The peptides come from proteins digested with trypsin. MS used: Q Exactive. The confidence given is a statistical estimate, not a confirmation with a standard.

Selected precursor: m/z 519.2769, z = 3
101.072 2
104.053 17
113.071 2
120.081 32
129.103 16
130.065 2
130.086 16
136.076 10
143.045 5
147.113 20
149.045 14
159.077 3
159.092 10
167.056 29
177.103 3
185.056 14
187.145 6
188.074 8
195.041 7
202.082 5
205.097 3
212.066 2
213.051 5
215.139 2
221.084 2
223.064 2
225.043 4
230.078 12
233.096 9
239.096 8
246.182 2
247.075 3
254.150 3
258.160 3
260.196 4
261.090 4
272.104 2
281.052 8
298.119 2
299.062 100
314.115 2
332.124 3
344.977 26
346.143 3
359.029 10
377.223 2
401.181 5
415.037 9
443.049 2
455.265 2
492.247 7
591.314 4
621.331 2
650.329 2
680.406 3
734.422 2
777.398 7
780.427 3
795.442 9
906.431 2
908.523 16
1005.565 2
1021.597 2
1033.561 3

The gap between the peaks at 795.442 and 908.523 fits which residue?
The spacing comes out at 113.081. That corresponds to leucine or isoleucine (L/I), residue mass 113.084.

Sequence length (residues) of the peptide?
13 residues in total.

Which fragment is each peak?
y1 +K (147.113) | y2 +L (260.196) | y5 +RTY (680.406) | y6 +D (795.442) | y7 +I (908.523) | y8 +L (1021.597) | b2 +DN (230.078) | y1-H2O (129.103) | y1-NH3 (130.086) | b2-H2O (212.066) | b2-NH3 (213.051) | a2 (202.082) | immonium F (120.081) | immonium Y (136.076)

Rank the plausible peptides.
DNFGTLIDRTYLK
Reliability: 0.99
Probably co-isolated: MEWVDMVK (2+), giving y2 (246.182) | b2 (261.090) | y3 (377.223) | y4 (492.247) | y5 (591.314) | y6 (777.398)